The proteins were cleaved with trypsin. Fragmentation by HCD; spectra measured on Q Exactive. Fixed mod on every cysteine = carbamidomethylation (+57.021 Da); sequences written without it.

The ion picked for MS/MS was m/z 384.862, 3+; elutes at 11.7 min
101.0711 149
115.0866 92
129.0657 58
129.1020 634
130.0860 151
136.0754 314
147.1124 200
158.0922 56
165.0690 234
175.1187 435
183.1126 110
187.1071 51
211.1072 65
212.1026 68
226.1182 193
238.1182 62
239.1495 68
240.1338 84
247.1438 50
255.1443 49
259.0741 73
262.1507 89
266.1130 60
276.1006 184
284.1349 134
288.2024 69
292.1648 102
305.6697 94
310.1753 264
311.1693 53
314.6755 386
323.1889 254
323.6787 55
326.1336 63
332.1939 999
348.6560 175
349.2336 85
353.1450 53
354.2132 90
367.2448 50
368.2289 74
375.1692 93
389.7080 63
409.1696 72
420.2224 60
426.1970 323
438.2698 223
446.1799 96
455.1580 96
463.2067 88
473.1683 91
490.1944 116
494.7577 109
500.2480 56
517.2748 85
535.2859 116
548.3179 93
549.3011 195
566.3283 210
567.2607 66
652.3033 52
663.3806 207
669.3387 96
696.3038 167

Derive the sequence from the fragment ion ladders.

From precursor m/z 384.862 and charge 3+, the neutral mass comes to 1151.564 Da.

y ladder (C-terminus first), start = water + proton (19.018):
y1 147.1124: +128.0946 = K
y2 310.1753: +163.0629 = Y
y3 438.2698: +128.0945 = K
y4 566.3283: +128.0585 = Q
y5 663.3806: +97.0523 = P
Step from the last y ion to MH+: 489.19 = a gap (residues unknown)

b series read N-terminus first; origin at a proton (1.007):
b2 276.1006: +275.0933 = a mass that would fit M(+15.99) + Q
b3 375.1692: +99.0686 = V
b4 490.1944: +115.0252 = D

Result: <gap 275.0933>VDPQKYK, incomplete where a mass is shown.

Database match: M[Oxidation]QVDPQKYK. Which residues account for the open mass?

M[Oxidation]Q weighs 275.094, for the gap of 275.0933.
Calculated mass 1151.564 Da; observed 1151.564 Da.

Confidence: confident
Assignments:
101.07 → imm. Q
129.10 → y1-H2O
130.09 → y1-NH3
136.08 → imm. Y
147.11 → y1
212.10 → b2-CH4SO
259.07 → b2-NH3
276.10 → b2
292.16 → y2-H2O
310.18 → y2
311.17 → b3-CH4SO
323.68 → y5-NH3 2+
332.19 → y5 2+
354.21 → PQK internal
375.17 → b3
389.71 → y6 2+
420.22 → QKY internal
426.20 → b4-CH4SO
438.27 → y3
473.17 → b4-NH3
490.19 → b4
494.76 → y8-NH3 2+
517.27 → PQKY internal
548.32 → y4-H2O
549.30 → y4-NH3
566.33 → y4
663.38 → y5